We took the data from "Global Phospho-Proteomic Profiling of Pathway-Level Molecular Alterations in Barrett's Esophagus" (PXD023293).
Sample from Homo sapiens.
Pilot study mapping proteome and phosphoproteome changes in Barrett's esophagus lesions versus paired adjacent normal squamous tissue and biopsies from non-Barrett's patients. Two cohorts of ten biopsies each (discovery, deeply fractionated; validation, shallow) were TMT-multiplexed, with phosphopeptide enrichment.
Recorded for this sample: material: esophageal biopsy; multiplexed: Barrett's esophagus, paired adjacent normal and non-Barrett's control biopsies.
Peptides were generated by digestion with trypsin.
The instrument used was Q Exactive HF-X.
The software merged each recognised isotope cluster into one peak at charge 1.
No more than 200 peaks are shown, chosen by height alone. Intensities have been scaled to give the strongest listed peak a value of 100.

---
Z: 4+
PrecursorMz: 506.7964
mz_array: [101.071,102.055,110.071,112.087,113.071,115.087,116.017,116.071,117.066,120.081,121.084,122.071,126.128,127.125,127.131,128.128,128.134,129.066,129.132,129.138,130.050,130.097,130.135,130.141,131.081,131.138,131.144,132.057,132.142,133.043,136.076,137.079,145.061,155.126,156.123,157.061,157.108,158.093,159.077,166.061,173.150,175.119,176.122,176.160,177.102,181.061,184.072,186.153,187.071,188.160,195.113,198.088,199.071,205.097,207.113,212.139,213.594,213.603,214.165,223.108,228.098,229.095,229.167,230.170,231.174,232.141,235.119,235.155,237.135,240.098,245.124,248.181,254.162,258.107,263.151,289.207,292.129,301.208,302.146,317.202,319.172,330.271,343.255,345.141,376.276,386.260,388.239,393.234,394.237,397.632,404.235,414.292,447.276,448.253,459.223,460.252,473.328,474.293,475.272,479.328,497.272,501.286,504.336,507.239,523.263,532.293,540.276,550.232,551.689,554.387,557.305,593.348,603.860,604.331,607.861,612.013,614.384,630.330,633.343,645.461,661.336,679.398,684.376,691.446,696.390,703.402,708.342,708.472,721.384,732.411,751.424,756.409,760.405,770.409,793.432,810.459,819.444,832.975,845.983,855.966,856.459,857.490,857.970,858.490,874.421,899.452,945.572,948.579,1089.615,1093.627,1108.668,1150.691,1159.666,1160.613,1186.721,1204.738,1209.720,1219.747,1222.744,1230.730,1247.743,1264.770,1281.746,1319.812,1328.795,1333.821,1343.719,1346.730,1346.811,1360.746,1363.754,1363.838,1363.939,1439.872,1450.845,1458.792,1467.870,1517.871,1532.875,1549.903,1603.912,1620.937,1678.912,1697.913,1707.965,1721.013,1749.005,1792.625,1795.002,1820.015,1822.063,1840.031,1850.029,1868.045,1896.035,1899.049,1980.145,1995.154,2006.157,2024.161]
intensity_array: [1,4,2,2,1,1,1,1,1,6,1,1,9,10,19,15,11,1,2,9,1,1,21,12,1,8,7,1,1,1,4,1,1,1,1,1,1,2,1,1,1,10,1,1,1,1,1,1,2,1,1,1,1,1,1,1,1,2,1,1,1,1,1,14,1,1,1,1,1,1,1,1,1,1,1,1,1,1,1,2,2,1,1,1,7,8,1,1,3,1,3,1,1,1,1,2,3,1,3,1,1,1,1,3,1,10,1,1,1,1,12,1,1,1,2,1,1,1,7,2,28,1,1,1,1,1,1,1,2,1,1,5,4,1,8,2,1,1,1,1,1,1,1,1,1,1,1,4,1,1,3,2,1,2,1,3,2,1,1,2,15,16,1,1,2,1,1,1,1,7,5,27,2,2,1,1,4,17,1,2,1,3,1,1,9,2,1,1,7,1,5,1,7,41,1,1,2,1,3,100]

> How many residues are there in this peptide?
15 residues.

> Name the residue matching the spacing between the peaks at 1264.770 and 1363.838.
The difference is 99.068, which corresponds to valine (V), residue mass 99.068.

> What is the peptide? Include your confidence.
(tmt)-SSAGEVPK(tmt)PRPPSTR
Certainty: secure, 99%

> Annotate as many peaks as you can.
imm(E) = 102.055; imm(R-NH3) = 112.087; reporter = 126.128; reporter = 127.125; reporter = 127.131; reporter = 128.128; reporter = 128.134; reporter = 129.132; reporter = 129.138; reporter = 130.135; reporter = 130.141; reporter = 131.138; reporter = 131.144; reporter iso1 = 132.142; y_1-H2O = 157.108; y_1-NH3 = 158.093; y_1 = 175.119; y_1 iso1 = 176.122; intact tag = 230.170; intact tag iso1 = 231.174; internal AGE-H2O = 240.098; internal AGE = 258.107; a_1 = 289.207; b_1 = 317.202; internal SAGE = 345.141; b_2 = 404.235; a_3 = 447.276; y_4 = 460.252; b_3 = 475.272; b_4 = 532.293; y_5-NH3 = 540.276; internal VPK(tmt) = 554.387; y_5 = 557.305; b_8(2+) = 607.861; a_5 = 633.343; b_5 = 661.336; internal PK(tmt)PR = 708.472; a_6 = 732.411; b_6 = 760.405; y_7-NH3 = 793.432; y_7 = 810.459; y_14-NH3(2+) = 845.983; y_8-NH3 = 1150.691; y_9-NH3 = 1247.743; y_9 = 1264.770; y_10-NH3 = 1346.811; y_10 = 1363.838; a_10 = 1439.872; b_10-NH3 = 1450.845; b_10 = 1467.870; y_12-NH3 = 1532.875; y_12 = 1549.903; y_13-NH3 = 1603.912; y_13 = 1620.937; y_14 = 1707.965; a_13 = 1721.013; b_13 = 1749.005; parent = 2024.161

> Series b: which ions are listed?
b1, b2, b3, b4, b5, b6, b8, b10 and b13.

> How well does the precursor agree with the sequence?
The theoretical m/z is 506.7968, which gives an error of -0.8 ppm.

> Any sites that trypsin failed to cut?
The peptide contains none.